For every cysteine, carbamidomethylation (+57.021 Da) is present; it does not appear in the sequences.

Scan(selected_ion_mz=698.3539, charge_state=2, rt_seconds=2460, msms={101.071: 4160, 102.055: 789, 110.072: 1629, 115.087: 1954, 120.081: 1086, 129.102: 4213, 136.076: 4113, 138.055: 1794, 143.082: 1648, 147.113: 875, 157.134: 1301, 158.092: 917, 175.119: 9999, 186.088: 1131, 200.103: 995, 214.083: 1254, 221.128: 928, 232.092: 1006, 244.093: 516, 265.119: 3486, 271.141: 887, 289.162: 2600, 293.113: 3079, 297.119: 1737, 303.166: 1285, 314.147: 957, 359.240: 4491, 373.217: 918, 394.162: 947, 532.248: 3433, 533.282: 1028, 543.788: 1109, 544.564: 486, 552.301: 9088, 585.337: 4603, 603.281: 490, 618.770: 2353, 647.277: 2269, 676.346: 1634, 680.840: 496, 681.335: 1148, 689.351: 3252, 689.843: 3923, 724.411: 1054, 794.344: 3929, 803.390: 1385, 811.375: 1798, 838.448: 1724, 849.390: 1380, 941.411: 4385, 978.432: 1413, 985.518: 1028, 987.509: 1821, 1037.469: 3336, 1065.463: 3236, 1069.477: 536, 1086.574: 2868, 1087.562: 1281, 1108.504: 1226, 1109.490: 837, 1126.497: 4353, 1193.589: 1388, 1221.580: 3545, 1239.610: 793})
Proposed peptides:
#1 YETFNRPEALR, probability 99%
Monoisotopic mass: 1394.6943 Da
Bond coverage: 6 of 10
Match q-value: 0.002
From protein: Glutathione S-transferase family protein (EHO51_08320, A0A3G8M7D8)
Position in protein: 112-122
Neutral mass: 1394.693 Da
Order not shown by the fragments: Y1-E2, F4-R6, P7-E8
Marked peaks:
175.119	y1
359.240	y3
585.337	y5
552.301	y9++
293.113	b2
394.162	b3
811.375	b6
1037.469	b8
1108.504	b9
1221.580	b10
158.092	y1-NH3
724.411	y6-NH3
838.448	y7-NH3
985.518	y8-NH3
1086.574	y9-NH3
543.788	y9-NH3++
794.344	b6-NH3
265.119	a2
1193.589	a10
689.351	parent-H2O++
689.843	parent-NH3++
102.055	immonium E
120.081	immonium F
136.076	immonium Y

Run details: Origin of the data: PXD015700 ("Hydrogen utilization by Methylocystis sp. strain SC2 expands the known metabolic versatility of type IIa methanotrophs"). The sample derives from Methylocystis hydrogenophila. The sample: strain: SC2; material: cells. The digestion used trypsin. Spectrometer: Q Exactive.